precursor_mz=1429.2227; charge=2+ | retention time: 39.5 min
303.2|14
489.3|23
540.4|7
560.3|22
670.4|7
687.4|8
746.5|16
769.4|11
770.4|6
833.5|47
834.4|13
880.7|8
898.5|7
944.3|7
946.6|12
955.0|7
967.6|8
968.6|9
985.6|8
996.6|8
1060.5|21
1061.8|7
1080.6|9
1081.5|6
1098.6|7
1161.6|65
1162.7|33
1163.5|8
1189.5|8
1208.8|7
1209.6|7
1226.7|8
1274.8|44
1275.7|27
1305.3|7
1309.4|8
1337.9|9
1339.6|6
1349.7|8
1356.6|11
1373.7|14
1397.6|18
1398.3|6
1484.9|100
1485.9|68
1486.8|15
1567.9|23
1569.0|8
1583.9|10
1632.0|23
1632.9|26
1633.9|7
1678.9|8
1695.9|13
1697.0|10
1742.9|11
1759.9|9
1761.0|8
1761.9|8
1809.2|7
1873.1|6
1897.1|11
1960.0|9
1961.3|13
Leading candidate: LAGLGQNDESLQM(+15.99)PIITNISGEAWGVK (very high)
PTMs: oxidation on M13
Theoretical neutral mass: 2856.4328 Da
Precursor mass error: -0.7 ppm
Intensity explained: 74%
Bonds covered: 16 of 26
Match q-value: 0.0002
Measured neutral mass: 2856.431 Da
Stretches of unproven order: L1-Q6, N7-D8, P14-I15, G21-E22, G25-K27
Fragment assignments: 303.2 = y3, 489.3 = y4, 540.4 = b6, 560.3 = y5, 746.5 = y7, 769.4 = b8, 770.4 = b8 isotope, 833.5 = y8, 834.4 = y8 isotope, 898.5 = b9, 946.6 = y9, 967.6 = b10-H2O, 968.6 = b10-NH3, 985.6 = b10, 1060.5 = y10, 1080.6 = b11-H2O, 1098.6 = b11, 1161.6 = y11, 1162.7 = y11 isotope, 1208.8 = b12-H2O, 1226.7 = b12, 1274.8 = y12, 1275.7 = y12 isotope, 1356.6 = b13-NH3, 1373.7 = b13, 1484.9 = y14, 1485.9 = y14 isotope, 1583.9 = b15, 1632.0 = y15, 1632.9 = y15 isotope, 1678.9 = b16-H2O, 1742.9 = y16-NH3, 1759.9 = y16, 1761.0 = y16 isotope, 1873.1 = y17, 1960.0 = y18

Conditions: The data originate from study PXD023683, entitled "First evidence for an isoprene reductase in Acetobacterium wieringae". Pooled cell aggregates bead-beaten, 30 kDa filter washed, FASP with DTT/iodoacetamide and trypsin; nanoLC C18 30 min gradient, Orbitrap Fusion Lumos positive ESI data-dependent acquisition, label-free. The sample: organism: enrichment culture (Acetobacterium wieringae and Comamonas sp.); material: cells; medium: H2/bicarbonate minimal medium; treatment: no isoprene; time: 10 days. The proteins had been digested by trypsin. The fragmentation method was HCD, and the measurements were made on Orbitrap Fusion Lumos. Low-resolution MS/MS; allow 0.5 m/z on fragment masses.